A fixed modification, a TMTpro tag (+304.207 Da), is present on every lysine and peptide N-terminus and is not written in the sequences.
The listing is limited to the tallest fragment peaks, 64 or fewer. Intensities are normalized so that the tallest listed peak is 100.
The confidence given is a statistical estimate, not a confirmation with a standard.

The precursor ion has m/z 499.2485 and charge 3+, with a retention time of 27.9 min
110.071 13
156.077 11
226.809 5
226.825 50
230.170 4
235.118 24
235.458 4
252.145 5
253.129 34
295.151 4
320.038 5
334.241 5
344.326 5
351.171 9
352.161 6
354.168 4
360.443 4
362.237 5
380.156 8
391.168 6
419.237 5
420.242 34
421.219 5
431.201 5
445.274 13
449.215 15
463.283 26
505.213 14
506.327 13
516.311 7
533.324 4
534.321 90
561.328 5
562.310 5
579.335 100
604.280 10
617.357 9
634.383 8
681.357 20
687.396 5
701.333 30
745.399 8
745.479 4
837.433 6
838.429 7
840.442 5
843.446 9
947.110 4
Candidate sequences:
1. GTAM(ox)NPVDHPH, 99%
Modified residues: oxidation on M4; Precursor error: +1.8 ppm; Observed mass: 1494.724 Da; Specificity: one end was not made by the enzyme
Interpreted peaks:
- y1, 156.077
- y2, 253.129
- y4, 505.213
- y5, 604.280
- y6, 701.333
- y6 2+, 351.171
- b1, 362.237
- b2, 463.283
- b3, 534.321
- b4, 681.357
- y2-H2O, 235.118
- b2-H2O, 445.274
- b3-H2O, 516.311
- b4-CH4SO, 617.357
- a1, 334.241
- a3, 506.327
- int(VDH), 352.161
- int(PVDH), 449.215
- immonium H, 110.071

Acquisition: Digest: trypsin. The mass spectrometer was Orbitrap Fusion Lumos.